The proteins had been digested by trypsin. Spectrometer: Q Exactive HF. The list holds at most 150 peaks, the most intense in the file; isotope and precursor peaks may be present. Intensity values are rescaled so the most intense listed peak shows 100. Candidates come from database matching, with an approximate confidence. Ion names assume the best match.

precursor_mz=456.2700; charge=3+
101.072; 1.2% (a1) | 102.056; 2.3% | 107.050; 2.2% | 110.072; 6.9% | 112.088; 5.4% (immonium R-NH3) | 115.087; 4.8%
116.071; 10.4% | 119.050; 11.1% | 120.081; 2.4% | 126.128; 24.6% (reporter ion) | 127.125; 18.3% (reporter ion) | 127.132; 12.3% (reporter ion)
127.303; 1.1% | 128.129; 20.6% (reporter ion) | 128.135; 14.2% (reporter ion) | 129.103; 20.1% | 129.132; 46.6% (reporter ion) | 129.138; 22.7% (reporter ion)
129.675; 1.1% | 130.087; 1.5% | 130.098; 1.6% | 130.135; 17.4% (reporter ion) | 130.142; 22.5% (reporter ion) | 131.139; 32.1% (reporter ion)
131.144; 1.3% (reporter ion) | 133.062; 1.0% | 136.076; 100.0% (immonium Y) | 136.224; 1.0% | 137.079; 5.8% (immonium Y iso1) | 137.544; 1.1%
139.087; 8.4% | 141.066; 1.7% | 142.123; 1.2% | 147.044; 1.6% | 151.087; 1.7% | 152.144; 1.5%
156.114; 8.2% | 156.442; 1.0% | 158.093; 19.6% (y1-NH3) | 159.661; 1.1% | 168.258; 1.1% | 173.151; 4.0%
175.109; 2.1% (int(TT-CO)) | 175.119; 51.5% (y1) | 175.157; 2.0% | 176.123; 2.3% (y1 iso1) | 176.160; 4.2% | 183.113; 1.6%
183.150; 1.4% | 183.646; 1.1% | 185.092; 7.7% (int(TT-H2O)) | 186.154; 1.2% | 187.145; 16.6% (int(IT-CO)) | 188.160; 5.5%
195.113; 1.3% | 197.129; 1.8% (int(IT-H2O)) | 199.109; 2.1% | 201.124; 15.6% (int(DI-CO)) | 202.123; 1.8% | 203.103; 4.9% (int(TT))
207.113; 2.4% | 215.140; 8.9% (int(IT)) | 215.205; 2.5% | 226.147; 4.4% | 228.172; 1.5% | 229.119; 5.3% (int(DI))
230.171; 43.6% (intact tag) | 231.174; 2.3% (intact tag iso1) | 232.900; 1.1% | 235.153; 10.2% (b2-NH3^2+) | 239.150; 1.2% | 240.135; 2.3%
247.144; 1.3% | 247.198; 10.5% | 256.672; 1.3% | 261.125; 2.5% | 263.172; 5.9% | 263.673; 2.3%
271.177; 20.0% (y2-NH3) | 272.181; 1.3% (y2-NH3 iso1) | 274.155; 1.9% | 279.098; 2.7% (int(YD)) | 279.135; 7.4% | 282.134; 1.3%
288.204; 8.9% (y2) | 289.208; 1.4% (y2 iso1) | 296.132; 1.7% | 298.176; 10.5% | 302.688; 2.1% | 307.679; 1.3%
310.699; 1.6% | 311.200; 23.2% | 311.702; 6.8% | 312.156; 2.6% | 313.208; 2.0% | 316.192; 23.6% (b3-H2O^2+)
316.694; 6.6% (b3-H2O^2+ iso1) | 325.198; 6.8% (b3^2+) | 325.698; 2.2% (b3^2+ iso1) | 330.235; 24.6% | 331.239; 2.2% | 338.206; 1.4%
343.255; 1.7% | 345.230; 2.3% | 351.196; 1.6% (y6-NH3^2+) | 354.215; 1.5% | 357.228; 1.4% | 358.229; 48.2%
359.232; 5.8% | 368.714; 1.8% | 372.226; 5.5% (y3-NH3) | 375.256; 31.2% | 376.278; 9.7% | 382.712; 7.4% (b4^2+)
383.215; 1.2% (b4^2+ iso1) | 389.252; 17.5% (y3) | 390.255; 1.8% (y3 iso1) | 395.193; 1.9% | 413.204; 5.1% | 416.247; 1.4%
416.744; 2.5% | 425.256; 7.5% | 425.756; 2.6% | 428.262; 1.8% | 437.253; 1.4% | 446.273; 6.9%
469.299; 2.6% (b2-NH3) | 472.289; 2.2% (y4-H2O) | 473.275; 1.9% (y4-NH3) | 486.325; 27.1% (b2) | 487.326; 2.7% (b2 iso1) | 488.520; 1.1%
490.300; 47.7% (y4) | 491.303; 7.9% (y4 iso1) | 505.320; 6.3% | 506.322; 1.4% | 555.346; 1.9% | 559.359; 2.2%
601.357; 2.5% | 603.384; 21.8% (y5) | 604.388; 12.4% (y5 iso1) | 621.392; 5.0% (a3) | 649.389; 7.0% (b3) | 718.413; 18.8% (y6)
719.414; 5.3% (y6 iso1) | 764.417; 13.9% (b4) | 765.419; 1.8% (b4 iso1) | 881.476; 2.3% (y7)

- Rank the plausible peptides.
  QK[TMT6plex]YDITTLR
Chance of being right: 99%

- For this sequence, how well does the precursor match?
  Theory gives m/z 456.2679; the error is then +4.6 ppm.

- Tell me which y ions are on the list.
  y1, y2, y3, y4, y5, y6 and y7.

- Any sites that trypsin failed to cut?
  After K2; 1 in total.

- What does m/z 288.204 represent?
  What appears at m/z 288.204 is y2, namely the last 2 residues (LR), charge 1+.